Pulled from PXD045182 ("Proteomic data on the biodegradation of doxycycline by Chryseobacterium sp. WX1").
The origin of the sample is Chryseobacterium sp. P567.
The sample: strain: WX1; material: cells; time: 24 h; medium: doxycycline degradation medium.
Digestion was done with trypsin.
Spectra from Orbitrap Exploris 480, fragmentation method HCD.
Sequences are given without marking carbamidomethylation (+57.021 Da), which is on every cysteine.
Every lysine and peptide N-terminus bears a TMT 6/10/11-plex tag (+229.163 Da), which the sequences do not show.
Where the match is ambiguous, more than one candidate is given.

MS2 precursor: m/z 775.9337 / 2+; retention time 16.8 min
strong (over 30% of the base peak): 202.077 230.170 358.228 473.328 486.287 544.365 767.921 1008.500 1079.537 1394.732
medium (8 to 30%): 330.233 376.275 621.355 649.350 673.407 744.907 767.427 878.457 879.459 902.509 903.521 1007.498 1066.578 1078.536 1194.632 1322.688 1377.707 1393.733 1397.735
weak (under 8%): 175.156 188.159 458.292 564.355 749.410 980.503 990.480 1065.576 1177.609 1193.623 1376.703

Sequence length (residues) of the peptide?
Length: 9 residues.

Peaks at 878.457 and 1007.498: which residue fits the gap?
Delta = 129.041; match: glutamate (E) (residue mass 129.043).

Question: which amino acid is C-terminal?
Lysine, K.

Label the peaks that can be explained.
y2 473.328
tag ion 230.170
b1 358.228
y3 544.365
b2 486.287
b6 1007.498
b7 1078.536
y1 376.275
b3 649.350
a1 330.233
b5 isotope 879.459
b5 878.457
y6 902.509
a3 621.355
y4 673.407
a2 458.292
b6-NH3 990.480
y7 1065.576

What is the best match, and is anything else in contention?
QQYQTEAPK [confident]

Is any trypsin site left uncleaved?
None were missed.

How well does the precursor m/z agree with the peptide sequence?
The calculated m/z equals 775.9326; accordingly, the error equals +1.4 ppm.

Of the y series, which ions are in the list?
y1, y2, y3, y4, y6 and y7.